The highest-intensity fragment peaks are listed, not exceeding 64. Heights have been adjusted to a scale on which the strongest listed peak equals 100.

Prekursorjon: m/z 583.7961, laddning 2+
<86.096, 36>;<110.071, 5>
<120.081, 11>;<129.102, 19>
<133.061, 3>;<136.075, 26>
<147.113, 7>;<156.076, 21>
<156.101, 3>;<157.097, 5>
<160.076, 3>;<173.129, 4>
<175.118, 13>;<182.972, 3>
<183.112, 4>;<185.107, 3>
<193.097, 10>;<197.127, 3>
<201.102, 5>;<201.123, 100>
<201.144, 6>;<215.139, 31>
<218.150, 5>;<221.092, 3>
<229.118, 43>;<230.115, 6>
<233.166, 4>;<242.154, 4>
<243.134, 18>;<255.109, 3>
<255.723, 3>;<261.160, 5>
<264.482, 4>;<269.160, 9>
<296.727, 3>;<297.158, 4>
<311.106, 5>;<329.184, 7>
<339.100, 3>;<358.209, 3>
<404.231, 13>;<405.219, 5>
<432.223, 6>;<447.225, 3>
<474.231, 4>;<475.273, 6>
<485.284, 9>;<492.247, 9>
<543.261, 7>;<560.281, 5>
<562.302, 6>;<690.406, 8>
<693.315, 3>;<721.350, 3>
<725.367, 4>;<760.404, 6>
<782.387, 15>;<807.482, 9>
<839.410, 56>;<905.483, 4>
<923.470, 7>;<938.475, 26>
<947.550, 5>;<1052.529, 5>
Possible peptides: {"DIVGGYSAWAK": "secure"}
Mods: none; Formula: C54H79N13O16; Precursor mass error: +0.7 ppm; Explained intensity: 56%; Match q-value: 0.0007; Precursor neutral mass: 1165.578 Da
Peak annotations:
m/z 147.113: y(1)
m/z 218.150: y(2)
m/z 404.231: y(3)
m/z 475.273: y(4)
m/z 562.302: y(5)
m/z 725.367: y(6)
m/z 782.387: y(7)
m/z 839.410: y(8)
m/z 938.475: y(9)
m/z 229.118: b(2)
m/z 129.102: y(1)-H2O
m/z 201.123: a(2)
m/z 157.097: int. VG
m/z 193.097: int. GY-CO
m/z 221.092: int. GY
m/z 86.096: imm(L/I)
m/z 136.075: imm(Y)

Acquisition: Origin (species): Arabidopsis thaliana. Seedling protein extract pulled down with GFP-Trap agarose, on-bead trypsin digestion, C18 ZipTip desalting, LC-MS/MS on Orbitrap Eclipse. Recorded for this sample: material: seedlings; time: 1 week old; genotype: gyf-1 complemented with pGYF1-GYF1-GFP; treatment: GFP-Trap pull-down; extract: GFP-Trap immunoprecipitate, on-bead digest. The sample was digested using trypsin. MS2 spectra: HCD, acquired on Orbitrap Eclipse.